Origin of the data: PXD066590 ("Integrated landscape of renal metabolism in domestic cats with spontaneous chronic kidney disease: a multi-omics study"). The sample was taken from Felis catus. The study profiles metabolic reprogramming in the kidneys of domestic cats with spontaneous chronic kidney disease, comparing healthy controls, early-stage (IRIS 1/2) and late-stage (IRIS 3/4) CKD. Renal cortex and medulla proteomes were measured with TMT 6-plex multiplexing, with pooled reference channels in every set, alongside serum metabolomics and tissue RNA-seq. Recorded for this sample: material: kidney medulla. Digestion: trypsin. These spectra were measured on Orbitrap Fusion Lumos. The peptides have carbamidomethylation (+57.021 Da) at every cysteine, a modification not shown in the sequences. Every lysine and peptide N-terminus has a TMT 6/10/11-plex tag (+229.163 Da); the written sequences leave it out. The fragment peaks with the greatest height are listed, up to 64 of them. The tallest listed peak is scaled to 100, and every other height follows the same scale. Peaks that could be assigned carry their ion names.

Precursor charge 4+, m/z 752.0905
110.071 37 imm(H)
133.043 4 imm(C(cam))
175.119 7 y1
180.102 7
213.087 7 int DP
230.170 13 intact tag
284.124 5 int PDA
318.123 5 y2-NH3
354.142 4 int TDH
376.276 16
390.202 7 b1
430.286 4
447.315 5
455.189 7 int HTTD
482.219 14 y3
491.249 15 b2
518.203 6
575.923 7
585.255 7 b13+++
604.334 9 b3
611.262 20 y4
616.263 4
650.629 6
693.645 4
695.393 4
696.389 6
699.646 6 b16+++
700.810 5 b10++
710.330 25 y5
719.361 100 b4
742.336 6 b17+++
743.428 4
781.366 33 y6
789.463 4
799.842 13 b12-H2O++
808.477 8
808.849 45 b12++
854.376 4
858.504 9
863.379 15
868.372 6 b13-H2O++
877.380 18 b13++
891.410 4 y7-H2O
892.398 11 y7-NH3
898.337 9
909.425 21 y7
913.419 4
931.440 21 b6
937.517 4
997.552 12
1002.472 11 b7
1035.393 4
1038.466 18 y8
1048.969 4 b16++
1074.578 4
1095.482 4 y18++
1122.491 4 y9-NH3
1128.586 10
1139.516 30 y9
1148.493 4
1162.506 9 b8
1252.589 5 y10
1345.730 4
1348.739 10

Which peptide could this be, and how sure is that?
* CTLDPDACHTTDHLTEQAVEFCR | high, 99%